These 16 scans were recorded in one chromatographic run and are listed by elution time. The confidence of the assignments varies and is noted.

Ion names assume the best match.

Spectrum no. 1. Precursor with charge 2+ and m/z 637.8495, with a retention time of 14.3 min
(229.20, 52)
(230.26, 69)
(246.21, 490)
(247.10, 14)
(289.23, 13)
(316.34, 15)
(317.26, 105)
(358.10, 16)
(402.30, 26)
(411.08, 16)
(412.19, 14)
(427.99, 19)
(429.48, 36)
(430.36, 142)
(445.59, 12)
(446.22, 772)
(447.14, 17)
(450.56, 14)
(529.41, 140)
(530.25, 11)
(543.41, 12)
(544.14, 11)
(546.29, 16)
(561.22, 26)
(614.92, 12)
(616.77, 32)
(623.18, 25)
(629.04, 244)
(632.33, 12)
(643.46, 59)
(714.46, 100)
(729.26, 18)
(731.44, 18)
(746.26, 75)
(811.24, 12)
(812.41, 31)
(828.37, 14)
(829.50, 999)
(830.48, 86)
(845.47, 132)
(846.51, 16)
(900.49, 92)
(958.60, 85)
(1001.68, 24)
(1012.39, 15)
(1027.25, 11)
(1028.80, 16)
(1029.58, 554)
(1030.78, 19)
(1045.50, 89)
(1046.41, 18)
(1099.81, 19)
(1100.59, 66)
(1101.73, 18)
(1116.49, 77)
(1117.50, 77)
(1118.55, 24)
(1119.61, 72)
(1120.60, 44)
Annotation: y2 +AR at 246.21; y4 +AE at 446.22; b2 +K(tmt)A at 429.48; b4 +VD at 643.46; b6 +EG at 829.50; b7 +A at 900.49; b8 +E at 1029.58; b9 +A at 1100.59; y2-NH3 at 229.20; b6-NH3 at 812.41; prec-H2O++ at 629.04; y4 13C at 447.14; b6 13C at 830.48; b8 13C at 1030.78; b9 13C at 1101.73
Suggested sequence: K(tmt)AVDEGAEAR (doubtful); or (tmt)-KAVDEGAEAR (doubtful)
Same sequence; the site is what is uncertain.

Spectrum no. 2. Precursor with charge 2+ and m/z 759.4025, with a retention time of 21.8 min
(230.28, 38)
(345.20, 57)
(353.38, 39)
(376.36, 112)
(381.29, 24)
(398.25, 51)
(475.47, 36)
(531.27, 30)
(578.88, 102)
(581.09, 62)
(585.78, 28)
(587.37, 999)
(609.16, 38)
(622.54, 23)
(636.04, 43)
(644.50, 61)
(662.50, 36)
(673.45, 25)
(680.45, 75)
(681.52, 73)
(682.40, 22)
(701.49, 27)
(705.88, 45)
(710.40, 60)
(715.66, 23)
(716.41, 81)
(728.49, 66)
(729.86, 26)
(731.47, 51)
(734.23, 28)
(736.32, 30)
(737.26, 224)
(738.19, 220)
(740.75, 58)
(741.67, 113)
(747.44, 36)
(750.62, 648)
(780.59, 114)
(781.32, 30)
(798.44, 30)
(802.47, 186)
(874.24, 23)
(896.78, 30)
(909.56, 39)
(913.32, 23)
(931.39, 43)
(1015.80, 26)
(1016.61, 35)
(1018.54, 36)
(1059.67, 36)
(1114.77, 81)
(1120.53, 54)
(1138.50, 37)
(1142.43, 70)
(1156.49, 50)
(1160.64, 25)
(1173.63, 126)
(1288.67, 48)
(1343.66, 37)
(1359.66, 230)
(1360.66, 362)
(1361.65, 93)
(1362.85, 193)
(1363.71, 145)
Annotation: y1 +K(tmt) at 376.36; y2 +V at 475.47; y3 +F at 622.54; y5 +GT at 780.59; y7 +QE(na) at 1059.67; y8 +N at 1173.63; b1 +(tmt)-D at 345.20; b3 +NQ at 587.37; b8 at 1142.43; a4 at 710.40; prec-H2O++ at 750.62
Suggested sequence: (tmt)-DNQEGTFVK(tmt), carrying a sodium ion in place of a proton (+21.982 Da) at an undetermined site (fairly confident)

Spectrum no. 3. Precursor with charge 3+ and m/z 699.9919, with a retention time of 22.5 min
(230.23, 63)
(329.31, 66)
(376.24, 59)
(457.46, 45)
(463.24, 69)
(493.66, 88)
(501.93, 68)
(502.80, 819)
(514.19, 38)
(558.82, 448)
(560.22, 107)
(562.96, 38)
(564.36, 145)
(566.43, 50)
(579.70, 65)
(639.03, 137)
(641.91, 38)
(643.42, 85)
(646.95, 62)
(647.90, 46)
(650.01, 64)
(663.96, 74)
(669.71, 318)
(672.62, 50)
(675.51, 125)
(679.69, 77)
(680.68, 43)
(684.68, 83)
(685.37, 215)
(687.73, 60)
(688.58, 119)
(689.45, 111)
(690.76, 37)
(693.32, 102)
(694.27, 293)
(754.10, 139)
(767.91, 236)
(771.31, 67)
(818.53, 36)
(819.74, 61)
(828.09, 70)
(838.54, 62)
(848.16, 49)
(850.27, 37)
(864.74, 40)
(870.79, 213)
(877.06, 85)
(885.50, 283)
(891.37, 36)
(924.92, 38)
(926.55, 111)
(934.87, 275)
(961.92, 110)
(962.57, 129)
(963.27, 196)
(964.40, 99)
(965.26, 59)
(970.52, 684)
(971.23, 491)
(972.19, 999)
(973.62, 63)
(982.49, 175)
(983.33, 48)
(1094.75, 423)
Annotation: y1 +K(tmt) at 376.24; y2 +S at 463.24; y3 +T at 564.36; y4 +E at 693.32; y6 +C(cam)E at 982.49; y7++ +D(na) at 560.22; y10++ +YC(cam)V at 771.31; y12++ +NN at 885.50; b1 +(tmt)-V at 329.31; b7++ at 558.82; b8++ +C(cam) at 639.03; b10++ +EE at 767.91; b11++ +T at 818.53; y4-H2O at 675.51; y6 13C at 983.33
Suggested sequence: (tmt)-VNNYC(cam)VDC(cam)EETSK(tmt) with a sodium ion in place of a proton (+21.982 Da); the site is not settled (fairly confident)

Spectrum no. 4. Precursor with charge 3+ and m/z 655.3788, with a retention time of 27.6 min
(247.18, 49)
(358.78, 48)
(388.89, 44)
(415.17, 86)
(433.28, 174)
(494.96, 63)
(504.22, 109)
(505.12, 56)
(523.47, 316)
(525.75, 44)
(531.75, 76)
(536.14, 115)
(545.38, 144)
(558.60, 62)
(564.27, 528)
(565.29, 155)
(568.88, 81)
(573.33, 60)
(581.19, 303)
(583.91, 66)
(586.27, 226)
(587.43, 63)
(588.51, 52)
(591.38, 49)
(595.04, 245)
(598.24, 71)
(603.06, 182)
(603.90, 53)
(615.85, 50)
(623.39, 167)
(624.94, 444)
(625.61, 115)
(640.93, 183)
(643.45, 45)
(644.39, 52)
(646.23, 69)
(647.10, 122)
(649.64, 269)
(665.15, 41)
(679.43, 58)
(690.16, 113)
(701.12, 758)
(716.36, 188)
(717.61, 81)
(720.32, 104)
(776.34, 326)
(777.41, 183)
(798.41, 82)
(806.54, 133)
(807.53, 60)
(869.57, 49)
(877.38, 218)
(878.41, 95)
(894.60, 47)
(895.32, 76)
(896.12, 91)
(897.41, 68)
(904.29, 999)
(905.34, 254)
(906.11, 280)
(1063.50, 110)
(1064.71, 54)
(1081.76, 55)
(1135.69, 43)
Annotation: no ion series assigned
Suggested sequence: no reliable match

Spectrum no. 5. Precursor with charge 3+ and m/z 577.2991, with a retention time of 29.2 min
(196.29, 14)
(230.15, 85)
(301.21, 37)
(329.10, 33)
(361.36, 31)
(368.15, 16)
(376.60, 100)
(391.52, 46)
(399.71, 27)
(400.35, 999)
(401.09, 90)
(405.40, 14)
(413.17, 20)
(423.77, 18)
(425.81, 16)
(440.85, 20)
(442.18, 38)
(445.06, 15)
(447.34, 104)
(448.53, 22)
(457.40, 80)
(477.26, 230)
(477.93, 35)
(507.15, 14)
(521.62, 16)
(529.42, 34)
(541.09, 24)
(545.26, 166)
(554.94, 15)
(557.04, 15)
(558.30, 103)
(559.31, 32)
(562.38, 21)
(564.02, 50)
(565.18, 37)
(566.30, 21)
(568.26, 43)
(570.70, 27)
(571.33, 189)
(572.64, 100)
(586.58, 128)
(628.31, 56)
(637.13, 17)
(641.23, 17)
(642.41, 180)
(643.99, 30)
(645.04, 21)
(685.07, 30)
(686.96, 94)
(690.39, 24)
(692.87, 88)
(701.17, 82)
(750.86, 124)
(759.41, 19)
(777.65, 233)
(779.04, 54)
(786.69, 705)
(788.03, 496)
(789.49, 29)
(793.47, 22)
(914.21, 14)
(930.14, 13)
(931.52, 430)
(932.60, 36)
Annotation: y1 +K(tmt) at 376.60; y2 +A at 447.34; y5 +SNE at 777.65; b2 +(tmt)-VQ at 457.40; b3 +E at 586.58; b6++ +MVD(na) at 477.26; b9++ +SNE at 642.41; y2 13C at 448.53
Suggested sequence: (tmt)-VQEMVDSNEAK(tmt) and a sodium ion in place of a proton (+21.982 Da), position not fixed by the fragments (fairly confident)

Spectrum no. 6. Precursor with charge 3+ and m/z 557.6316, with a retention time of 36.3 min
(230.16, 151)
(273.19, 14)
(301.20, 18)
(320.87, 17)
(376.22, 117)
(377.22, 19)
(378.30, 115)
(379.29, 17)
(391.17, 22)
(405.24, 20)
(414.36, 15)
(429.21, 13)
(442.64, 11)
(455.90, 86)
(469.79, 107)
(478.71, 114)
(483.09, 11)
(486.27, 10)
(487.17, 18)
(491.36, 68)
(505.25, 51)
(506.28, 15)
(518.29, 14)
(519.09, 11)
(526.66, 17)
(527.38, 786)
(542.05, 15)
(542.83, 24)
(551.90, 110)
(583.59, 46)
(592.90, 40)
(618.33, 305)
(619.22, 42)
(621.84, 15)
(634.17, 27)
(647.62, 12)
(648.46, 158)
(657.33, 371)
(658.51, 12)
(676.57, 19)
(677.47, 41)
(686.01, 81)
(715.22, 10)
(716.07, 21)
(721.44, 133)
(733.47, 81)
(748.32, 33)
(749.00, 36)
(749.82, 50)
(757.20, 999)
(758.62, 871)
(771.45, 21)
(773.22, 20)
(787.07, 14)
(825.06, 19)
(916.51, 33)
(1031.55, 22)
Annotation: no ion series assigned
Suggested sequence: unknown

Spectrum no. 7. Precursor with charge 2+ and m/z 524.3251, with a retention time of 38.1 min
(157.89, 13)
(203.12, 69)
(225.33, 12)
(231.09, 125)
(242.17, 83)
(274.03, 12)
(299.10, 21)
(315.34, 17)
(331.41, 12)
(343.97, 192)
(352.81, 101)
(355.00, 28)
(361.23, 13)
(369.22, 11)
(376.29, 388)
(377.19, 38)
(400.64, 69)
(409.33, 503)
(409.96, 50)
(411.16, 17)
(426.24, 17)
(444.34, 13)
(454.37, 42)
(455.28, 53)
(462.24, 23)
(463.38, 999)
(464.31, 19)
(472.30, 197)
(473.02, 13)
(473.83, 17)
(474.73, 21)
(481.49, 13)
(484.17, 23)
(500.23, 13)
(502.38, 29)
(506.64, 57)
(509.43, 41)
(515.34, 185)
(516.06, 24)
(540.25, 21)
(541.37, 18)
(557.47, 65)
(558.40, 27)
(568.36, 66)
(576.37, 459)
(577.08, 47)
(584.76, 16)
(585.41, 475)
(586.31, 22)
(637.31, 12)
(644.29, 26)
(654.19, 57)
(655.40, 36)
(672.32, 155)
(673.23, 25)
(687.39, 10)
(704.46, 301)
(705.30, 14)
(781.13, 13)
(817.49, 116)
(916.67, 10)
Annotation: y1 +K(tmt) at 376.29; y2 +S at 463.38; y3 +L at 576.37; y4 +Q at 704.46; y4++ at 352.81; y5 +L at 817.49; y5++ at 409.33; b2 +MV at 231.09; b4 +LQ at 472.30; b5 +L at 585.41; b6 +S at 672.32; b4-H2O at 454.37; b4-NH3 at 455.28; b5-NH3 at 568.36; a2 at 203.12; prec-H2O++ at 515.34; y1 13C at 377.19; y2 13C at 464.31; b5 13C at 586.31; b6 13C at 673.23; y4 13C at 705.30
Suggested sequence: MVLQLSK(tmt) (confident)
Chemical formula: C44[13C]4H87N10[15N]O12S; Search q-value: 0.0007

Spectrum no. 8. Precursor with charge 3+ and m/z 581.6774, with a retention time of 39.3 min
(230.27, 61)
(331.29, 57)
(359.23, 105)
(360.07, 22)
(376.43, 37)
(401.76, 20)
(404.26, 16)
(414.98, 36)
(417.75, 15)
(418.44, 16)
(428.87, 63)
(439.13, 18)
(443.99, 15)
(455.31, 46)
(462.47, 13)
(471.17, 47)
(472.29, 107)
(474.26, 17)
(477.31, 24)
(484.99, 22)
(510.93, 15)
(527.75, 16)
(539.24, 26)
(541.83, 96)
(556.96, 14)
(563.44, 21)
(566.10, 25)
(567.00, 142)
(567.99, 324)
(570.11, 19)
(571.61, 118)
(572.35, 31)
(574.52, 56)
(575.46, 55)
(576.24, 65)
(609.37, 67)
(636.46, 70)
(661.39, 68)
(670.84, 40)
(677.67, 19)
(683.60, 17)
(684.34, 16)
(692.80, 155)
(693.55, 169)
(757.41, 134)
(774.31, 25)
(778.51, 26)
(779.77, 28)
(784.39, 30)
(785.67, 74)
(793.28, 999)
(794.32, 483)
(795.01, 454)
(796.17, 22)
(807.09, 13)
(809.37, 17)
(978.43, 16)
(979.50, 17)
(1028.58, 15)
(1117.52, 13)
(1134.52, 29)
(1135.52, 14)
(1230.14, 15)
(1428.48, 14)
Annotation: no ion series assigned
Suggested sequence: unidentified

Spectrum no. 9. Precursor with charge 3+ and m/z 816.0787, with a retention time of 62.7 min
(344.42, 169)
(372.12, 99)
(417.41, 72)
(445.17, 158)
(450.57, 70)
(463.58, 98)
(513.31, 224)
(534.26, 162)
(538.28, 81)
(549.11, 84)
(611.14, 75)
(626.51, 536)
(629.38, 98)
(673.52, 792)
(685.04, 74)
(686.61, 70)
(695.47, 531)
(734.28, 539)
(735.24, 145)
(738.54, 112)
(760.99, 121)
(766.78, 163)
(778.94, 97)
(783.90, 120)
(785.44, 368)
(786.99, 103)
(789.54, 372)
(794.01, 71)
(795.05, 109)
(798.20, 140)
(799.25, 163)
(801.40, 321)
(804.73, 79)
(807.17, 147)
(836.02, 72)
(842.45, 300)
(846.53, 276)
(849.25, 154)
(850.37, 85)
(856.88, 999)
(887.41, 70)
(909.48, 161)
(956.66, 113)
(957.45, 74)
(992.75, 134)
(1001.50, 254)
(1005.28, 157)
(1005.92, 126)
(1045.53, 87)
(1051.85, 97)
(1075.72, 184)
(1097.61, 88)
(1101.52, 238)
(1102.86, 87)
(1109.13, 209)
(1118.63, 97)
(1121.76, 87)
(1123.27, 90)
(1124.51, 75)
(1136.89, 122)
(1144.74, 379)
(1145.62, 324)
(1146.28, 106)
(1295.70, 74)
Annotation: y3 +ASK(tmt) at 534.26; y5 +AE at 734.28; y6 +D at 849.25; y8 +PE at 1075.72; y8++ at 538.28; y14++ at 909.48; y16++ +PS at 1001.50; y17++ +T at 1051.85; b2 +(tmt)-NT at 445.17; b4 +PS at 629.38; b10++ at 686.61; b12++ +PE at 799.25; b13++ +D at 856.88; b4-H2O at 611.14; y5 13C at 735.24; y6 13C at 850.37
Suggested sequence: (tmt)-NTPSPFVETFPEDAEASK(tmt), carrying a sodium ion in place of a proton (+21.982 Da) at an undetermined site (fairly confident)

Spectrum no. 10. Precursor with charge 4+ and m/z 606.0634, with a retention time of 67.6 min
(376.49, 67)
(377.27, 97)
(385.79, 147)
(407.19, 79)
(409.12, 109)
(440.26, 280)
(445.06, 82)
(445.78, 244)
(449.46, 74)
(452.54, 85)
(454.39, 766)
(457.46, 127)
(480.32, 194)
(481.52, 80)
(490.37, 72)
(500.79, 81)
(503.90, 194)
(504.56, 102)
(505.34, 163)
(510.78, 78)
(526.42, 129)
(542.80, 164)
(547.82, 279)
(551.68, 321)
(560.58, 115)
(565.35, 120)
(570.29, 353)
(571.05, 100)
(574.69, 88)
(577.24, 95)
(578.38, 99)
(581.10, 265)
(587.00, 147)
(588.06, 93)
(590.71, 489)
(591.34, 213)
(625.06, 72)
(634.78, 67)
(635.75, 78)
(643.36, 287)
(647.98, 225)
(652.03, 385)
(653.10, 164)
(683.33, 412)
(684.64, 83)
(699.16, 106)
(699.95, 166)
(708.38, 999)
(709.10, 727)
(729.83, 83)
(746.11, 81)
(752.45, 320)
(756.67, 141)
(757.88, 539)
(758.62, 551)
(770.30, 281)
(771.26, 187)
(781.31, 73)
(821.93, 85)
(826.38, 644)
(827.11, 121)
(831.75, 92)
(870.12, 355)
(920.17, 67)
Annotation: y3 +AYR at 409.12; y4 +A at 480.32; y12++ at 708.38; y13++ +V at 757.88; y14++ +H at 826.38; y15++ +S at 870.12; b4 at 570.29; b5 +I at 683.33; b6 +S at 770.30; b7++ +H at 454.39; b8++ +V at 503.90; b10++ +LE at 625.06; b12++ +QN at 746.11; y6 or y11++ at 652.03
Suggested sequence: (tmt)-AVGLISHVLEQNQEGDAAYR with a sodium ion in place of a proton (+21.982 Da); the site is not settled (fairly confident)

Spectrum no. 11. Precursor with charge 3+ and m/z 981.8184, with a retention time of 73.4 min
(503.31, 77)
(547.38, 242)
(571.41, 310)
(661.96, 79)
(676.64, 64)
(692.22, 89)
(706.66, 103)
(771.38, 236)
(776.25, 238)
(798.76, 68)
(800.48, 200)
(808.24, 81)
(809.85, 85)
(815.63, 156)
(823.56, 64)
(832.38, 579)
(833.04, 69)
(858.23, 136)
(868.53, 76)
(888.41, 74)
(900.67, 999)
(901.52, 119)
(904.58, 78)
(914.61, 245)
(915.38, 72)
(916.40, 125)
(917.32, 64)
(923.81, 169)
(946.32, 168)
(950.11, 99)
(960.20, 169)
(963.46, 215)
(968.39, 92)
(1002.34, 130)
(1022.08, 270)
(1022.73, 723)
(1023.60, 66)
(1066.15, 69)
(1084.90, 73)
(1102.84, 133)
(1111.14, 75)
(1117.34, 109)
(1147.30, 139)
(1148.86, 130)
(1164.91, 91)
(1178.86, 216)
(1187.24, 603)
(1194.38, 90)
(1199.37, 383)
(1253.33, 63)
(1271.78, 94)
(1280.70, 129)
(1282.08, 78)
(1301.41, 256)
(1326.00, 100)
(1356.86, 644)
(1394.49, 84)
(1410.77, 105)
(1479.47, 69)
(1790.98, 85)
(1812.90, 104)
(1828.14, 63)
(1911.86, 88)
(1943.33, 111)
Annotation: no ion series assigned
Suggested sequence: no confident match

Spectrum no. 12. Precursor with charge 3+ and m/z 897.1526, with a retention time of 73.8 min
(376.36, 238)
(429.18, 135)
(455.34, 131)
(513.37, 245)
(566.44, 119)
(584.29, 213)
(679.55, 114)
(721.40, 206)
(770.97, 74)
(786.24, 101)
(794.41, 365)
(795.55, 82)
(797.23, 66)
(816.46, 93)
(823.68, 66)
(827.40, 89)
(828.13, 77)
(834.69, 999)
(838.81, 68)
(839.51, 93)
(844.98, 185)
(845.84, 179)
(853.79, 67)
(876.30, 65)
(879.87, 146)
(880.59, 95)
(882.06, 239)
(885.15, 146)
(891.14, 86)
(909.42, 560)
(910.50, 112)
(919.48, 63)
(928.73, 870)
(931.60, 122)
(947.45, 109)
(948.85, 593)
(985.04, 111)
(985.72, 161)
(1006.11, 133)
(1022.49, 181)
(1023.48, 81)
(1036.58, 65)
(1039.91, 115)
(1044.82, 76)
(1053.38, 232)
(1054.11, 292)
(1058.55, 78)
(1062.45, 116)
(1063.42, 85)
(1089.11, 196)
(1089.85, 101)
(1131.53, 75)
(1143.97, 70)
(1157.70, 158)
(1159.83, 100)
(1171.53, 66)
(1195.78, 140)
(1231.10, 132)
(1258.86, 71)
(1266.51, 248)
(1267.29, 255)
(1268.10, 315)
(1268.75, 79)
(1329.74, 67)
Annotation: no ion series assigned
Suggested sequence: unassigned

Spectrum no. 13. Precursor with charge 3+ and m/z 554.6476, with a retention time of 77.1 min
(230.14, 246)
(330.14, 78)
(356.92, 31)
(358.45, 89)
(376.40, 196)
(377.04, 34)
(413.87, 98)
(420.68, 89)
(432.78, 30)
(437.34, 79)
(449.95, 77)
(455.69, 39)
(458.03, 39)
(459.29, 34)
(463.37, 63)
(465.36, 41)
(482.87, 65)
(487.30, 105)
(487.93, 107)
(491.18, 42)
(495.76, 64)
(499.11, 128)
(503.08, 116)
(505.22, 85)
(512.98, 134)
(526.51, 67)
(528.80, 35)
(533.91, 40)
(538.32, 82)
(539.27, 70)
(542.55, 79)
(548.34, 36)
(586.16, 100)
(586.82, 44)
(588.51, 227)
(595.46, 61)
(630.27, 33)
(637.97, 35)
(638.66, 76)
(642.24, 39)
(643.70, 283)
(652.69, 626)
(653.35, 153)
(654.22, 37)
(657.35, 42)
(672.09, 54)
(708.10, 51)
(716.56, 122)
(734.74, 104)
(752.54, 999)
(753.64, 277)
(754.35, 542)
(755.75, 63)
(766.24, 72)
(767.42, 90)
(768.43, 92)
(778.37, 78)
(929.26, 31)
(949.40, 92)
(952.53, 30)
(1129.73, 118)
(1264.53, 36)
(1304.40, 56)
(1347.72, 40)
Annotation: no ion series assigned
Suggested sequence: unknown

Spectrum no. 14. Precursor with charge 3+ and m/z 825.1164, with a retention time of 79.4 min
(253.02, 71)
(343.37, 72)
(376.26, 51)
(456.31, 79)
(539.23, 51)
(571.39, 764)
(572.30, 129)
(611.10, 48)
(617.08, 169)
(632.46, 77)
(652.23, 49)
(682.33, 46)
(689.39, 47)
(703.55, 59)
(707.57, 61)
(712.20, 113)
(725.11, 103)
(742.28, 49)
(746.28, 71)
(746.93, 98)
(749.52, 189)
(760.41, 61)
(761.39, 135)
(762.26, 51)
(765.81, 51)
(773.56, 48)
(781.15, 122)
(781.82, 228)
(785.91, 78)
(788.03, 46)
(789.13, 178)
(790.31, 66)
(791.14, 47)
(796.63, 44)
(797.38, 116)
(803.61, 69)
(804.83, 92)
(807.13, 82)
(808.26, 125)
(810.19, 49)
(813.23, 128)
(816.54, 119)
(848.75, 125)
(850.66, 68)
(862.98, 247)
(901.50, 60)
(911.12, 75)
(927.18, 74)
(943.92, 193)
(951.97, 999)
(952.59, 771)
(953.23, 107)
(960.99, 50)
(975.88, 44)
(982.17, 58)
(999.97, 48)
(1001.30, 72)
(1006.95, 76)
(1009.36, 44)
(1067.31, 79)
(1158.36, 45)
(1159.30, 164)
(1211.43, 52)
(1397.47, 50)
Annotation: y1 +K(tmt) at 376.26; y2 +Y at 539.23; y4 +PI at 749.52; y11++ at 789.13; y14++ +PQT at 951.97; b1 +(tmt)-L at 343.37; b2 +L at 456.31; b3 +D at 571.39; b5 +PQ at 796.63; b9++ at 632.46; b12++ +IAN at 781.82; b13++ +Y at 862.98; b3 13C at 572.30
Suggested sequence: (tmt)-LLDPQTNTEIANYPIYK(tmt) plus a sodium ion in place of a proton (+21.982 Da), site not determined (fairly confident)

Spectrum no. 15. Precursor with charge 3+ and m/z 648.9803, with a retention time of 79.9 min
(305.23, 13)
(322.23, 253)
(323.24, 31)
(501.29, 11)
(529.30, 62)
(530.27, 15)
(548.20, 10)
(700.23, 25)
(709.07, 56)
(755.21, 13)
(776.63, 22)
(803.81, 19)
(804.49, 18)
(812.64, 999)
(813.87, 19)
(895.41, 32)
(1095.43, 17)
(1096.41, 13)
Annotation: no ion series assigned
Suggested sequence: no peptide assigned

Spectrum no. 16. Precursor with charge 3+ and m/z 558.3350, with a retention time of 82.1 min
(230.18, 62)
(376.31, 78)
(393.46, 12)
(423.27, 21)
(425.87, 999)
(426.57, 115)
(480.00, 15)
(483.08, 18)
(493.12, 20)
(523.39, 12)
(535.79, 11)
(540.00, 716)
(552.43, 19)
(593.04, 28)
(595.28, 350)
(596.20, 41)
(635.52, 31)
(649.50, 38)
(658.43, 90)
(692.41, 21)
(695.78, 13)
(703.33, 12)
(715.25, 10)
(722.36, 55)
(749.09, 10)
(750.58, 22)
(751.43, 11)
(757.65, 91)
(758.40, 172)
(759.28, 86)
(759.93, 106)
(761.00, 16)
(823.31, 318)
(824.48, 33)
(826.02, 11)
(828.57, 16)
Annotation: y1 +K(tmt) at 376.31; y7++ at 540.00; b3 +(tmt)-YSD at 595.28; b5++ +ID(na) at 423.27; b8++ +IIL at 593.04; b9++ +L at 649.50; b3 13C at 596.20
Suggested sequence: (tmt)-YSDIDIILLK(tmt) with a sodium ion in place of a proton (+21.982 Da) (unlocalised) (fairly confident)

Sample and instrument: The study covers Homo sapiens and Mus musculus. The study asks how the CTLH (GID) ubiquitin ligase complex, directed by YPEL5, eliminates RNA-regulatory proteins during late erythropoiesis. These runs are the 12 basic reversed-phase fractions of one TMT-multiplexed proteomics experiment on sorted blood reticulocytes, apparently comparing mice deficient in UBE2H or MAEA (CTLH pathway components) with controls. Sorted reticulocytes lysed in urea, reduced/alkylated, chloroform-methanol precipitated, Trypsin/LysC digested, TMT labeled, pooled, basic pH reversed-phase fractionated (12 fractions), nanoLC on Accucore C18, Orbitrap Lumos/Ascend with FAIMS in SPS-MS3 mode. Sample details: material: sorted blood reticulocytes; method: TMT multiplexed, SPS-MS3 with FAIMS; fraction: BPRP fraction 10. Digestion protease: trypsin. How were the ions fragmented? By CID. Low-resolution MS/MS; allow 0.5 m/z on fragment masses.